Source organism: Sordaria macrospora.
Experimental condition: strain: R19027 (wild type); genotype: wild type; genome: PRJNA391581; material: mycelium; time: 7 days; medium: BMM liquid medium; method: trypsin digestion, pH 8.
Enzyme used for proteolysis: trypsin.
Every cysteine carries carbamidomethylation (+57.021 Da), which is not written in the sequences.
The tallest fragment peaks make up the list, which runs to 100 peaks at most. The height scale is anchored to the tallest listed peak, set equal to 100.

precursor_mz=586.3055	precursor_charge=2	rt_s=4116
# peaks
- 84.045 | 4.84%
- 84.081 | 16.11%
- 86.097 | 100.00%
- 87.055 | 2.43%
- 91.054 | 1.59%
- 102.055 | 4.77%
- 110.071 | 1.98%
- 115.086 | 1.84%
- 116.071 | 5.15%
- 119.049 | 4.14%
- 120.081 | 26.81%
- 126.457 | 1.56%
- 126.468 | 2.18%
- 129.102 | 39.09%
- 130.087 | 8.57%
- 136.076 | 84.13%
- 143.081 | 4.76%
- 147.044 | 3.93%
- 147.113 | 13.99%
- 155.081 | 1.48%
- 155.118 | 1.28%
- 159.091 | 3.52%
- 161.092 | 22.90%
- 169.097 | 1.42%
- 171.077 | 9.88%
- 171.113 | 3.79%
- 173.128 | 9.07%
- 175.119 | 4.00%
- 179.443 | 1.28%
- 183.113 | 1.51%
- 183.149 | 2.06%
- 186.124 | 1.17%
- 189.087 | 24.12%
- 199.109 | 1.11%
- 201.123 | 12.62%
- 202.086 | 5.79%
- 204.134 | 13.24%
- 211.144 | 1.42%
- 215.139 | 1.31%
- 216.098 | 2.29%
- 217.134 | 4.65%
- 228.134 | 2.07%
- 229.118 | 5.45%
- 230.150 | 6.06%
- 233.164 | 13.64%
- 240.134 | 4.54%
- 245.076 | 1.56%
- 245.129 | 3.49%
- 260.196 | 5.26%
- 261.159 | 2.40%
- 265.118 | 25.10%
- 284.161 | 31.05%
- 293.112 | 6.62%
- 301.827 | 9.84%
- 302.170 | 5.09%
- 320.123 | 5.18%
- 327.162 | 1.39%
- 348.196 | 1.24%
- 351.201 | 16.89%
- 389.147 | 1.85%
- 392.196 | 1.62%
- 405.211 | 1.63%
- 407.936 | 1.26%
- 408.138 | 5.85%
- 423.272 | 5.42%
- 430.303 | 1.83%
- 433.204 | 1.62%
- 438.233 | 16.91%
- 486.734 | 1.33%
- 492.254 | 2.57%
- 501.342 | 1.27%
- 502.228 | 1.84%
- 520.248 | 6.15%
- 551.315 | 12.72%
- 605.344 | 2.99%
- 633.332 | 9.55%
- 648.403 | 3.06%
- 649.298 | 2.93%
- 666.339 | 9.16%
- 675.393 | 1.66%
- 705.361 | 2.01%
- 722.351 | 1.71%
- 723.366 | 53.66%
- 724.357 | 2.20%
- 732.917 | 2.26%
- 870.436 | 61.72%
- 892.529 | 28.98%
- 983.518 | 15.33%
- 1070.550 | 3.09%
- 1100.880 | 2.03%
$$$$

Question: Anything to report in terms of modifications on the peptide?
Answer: Yes, report deamidation on N6.

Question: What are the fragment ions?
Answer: y1 +K = 147.113, y2 +G = 204.134, y3 +F = 351.201, y4 +S = 438.233, y5 +L = 551.315, y6 +N[Deamidated] = 666.339, y7 +G = 723.366, y8 +F = 870.436, y9 +L = 983.518, y10 +S = 1070.550, b2 +TS = 189.087, b3 +L = 302.170, y1-H2O = 129.102, y1-NH3 = 130.087, y2-H2O = 186.124, y7-H2O = 705.361, b2-H2O = 171.077, b3-H2O = 284.161, a2 = 161.092, internal SL-CO = 173.128, internal SL-H2O = 183.113, internal SL = 201.123, internal N[Deamidated]L = 229.118, internal LF-CO = 233.164, internal LF = 261.159, internal FGN[Deamidated] = 320.123, internal SLFG = 405.211, imm(K-NH3) = 84.081, imm(L/I) = 86.097, imm(F) = 120.081

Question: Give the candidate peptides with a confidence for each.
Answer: TSLFGN[Deamidated]LSFGK, probability 99%

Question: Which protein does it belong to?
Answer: PH domain-containing protein (SMACR_00211, A0A8S9A1B3), residues 339 to 349.